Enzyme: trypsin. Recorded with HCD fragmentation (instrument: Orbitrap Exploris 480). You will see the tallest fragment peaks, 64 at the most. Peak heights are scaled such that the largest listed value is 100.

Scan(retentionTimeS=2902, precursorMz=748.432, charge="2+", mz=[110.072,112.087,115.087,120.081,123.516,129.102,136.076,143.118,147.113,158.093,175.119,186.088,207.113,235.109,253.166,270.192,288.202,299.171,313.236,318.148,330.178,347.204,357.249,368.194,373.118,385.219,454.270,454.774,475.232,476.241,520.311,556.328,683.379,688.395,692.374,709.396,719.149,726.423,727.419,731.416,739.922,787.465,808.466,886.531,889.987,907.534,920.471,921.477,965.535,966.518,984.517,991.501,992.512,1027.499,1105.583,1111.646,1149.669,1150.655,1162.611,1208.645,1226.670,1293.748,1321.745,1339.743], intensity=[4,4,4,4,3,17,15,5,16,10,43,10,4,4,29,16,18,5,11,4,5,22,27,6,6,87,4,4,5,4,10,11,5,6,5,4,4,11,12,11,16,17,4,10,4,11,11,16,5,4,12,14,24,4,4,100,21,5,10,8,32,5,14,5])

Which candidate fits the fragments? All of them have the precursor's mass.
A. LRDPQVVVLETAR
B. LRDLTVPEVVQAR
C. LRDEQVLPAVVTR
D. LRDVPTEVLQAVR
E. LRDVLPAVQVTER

A, namely LRDPQVVVLETAR.

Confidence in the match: 99%
Matched peaks:
175.12,y1
347.20,y3
476.24,y4
688.40,y6
787.47,y7
886.53,y8
1111.65,y10
556.33,y10++
1226.67,y11
270.19,b2
385.22,b3
709.40,b6
808.47,b7
907.53,b8
454.27,b8++
1149.67,b10
1321.75,b12
158.09,y1-NH3
330.18,y3-NH3
683.38,y12-NH3++
253.17,b2-NH3
368.19,b3-NH3
692.37,b6-NH3
1293.75,a12
739.92,p-NH3++
112.09,immonium R-NH3
454.77,b8++ isotope